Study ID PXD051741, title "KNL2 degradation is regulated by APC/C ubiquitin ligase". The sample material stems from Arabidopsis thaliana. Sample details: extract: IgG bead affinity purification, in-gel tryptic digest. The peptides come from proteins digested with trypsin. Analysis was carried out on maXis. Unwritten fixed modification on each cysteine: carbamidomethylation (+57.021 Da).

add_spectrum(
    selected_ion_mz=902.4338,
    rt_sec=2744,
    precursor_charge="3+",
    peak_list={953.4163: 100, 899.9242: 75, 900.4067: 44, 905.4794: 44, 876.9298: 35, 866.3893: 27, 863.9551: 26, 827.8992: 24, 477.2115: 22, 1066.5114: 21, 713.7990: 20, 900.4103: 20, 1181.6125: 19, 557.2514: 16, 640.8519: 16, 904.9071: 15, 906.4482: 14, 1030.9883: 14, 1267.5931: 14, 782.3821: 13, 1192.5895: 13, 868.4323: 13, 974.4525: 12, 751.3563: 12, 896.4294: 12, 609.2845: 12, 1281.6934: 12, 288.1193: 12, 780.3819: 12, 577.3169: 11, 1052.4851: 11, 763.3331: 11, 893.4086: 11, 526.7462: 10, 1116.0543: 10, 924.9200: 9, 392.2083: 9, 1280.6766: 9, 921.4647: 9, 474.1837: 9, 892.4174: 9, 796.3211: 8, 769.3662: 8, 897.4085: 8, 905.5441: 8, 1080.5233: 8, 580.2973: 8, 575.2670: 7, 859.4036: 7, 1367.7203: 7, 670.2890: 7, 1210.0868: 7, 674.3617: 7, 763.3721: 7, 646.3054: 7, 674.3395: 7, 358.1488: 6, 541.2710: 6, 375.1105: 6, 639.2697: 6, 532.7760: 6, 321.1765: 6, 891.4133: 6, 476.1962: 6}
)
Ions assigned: 288.1193 [b3]; 321.1765 [y3]; 392.2083 [y4]; 476.1962 [b5]; 477.2115 [y10^2]; 526.7462 [y11^2]; 532.7760 [b11-H2O^2]; 557.2514 [b6-H2O]; 575.2670 [b6]; 580.2973 [y6]; 640.8519 [b13^2]; 646.3054 [b7]; 751.3563 [y8]; 866.3893 [y9]; 868.4323 [b18-NH3^2]; 876.9298 [b18^2]; 896.4294 [precursor-H2O^3]; 953.4163 [y10]; 1052.4851 [y11]; 1181.6125 [b12]; 1280.6766 [b13]; 1367.7203 [b14]
Top hit: TADSTVALVHSVVSNGDVSN(deam)GNTSASSK
Match confidence: almost certain, 98%
Formula: C109H181N33O47
Theoretical neutral mass: 2704.2788 Da
Precursor error: +0.3 ppm
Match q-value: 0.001
Observed mass: 2704.280 Da
Order not fixed by the main ion series: T1-D3, S4-T5, L8-V12, N15-D17, G21-N22, T23-S24, S26-K28